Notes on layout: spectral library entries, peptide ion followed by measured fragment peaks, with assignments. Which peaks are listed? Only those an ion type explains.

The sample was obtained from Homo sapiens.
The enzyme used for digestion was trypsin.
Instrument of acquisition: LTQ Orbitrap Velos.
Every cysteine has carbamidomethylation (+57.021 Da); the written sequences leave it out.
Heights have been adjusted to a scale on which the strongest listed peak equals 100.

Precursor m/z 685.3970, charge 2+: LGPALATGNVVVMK
129.103	33% = y1-H2O
130.086	12% = y1-NH3
147.113	46% = y1
226.119	78% = int. GPA
268.164	24% = b3
271.140	16% = int. GNV
278.153	47% = y2
282.181	25% = int. PAL
311.207	100% = a4
339.202	22% = b4
372.188	21% = int. TGNV
377.221	55% = y3
476.291	45% = y4
746.419	18% = y7
847.473	17% = y8
918.511	72% = y9
1031.598	17% = y10
Estimated confidence: 0.99

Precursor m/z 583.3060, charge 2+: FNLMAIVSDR
86.097	65% = imm L/I
120.081	100% = imm F
175.119	39% = y1
185.128	7% = int. AI
245.092	19% = b2-NH3
262.118	70% = b2
476.250	10% = y4
589.330	7% = y5
660.368	41% = y6
791.404	35% = y7
904.491	19% = y8
Estimated confidence: 0.99